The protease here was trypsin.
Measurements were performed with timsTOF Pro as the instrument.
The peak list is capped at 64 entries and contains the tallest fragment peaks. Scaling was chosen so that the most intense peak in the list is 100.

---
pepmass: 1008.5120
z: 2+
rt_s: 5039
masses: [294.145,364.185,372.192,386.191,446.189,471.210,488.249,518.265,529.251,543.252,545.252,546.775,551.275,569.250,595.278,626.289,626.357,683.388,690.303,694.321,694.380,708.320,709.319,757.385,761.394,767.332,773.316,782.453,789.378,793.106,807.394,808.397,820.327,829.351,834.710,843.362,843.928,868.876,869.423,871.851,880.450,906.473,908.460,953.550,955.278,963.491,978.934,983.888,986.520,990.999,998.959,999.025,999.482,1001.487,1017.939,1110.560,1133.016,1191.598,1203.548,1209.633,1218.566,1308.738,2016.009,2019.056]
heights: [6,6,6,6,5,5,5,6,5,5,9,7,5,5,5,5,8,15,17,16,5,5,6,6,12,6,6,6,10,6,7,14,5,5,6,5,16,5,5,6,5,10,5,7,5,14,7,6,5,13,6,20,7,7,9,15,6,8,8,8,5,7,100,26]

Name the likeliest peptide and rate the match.
EVTGTGYVVFGVITTESEK 0.99

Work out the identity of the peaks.
2016.009 -> p, 690.303 -> b7-H2O, 843.928 -> y16 2+, 694.321 -> y6, 1110.560 -> b11, 963.491 -> y9, 906.473 -> b9, 789.378 -> b8-H2O, 545.252 -> b6, 1191.598 -> b12-H2O, 1209.633 -> b12, 807.394 -> b8, 546.775 -> y10-H2O 2+, 708.320 -> b7

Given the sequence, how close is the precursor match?
From the calculated m/z, 1008.5122, an error of -0.2 ppm follows.

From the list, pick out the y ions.
y6, y9 and y16.

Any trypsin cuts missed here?
The peptide contains none.

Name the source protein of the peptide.
Complement C3 (c3, P98093, Oncorhynchus mykiss), residues 253 to 271; the same sequence is also encoded elsewhere (other genes: 3).